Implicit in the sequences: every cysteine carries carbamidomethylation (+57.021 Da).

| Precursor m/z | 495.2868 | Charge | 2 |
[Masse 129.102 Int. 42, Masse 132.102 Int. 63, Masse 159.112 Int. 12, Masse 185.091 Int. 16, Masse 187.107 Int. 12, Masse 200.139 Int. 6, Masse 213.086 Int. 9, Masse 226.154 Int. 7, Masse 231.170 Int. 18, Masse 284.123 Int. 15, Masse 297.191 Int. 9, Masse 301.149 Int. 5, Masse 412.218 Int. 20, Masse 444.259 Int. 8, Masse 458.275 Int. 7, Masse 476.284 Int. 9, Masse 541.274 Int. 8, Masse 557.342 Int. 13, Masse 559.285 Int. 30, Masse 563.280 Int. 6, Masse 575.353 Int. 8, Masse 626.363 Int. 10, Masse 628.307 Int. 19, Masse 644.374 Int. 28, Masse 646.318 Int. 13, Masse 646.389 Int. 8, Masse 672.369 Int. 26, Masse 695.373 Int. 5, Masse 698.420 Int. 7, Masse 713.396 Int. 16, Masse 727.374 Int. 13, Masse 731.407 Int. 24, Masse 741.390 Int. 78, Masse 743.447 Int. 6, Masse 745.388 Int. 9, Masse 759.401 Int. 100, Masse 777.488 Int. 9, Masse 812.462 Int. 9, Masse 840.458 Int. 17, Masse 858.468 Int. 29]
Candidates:
1. DPAKFISVL (almost certain, 99%)
Mods: none | Theoretical neutral mass: 988.5593 Da | Matched intensity: 75% | Backbone bonds with an ion: 7 of 8 | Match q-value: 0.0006 | Order not fixed by the main ion series: D1-P2
Peaks accounted for:
- 132.102: y1
- 159.112: SV-CO internal
- 185.091: a2
- 187.107: SV internal
- 200.139: AK internal
- 213.086: b2
- 231.170: y2
- 284.123: b3
- 297.191: PAK internal
- 412.218: b4
- 444.259: PAKF internal
- 476.284: KFIS internal
- 541.274: b5-H2O
- 557.342: PAKFI internal
- 559.285: b5
- 644.374: a6
- 672.369: b6
- 731.407: a7
- 741.390: b7-H2O
- 759.401: b7
- 777.488: y7
- 840.458: b8-H2O
- 858.468: b8

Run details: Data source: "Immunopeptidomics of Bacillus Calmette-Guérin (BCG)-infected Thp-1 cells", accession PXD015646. Sample details: organism: Homo sapiens infected with Mycobacterium bovis BCG; strain: THP-1; material: macrophage-like cells (PMA-differentiated); treatment: infection with BCG-GFP; extract: HLA class I-bound peptides (W6/32 immunoprecipitation); fraction: pooled odd HPLC fractions. Data were acquired on peptides that had not been treated with a protease. Measured on Orbitrap Fusion Lumos.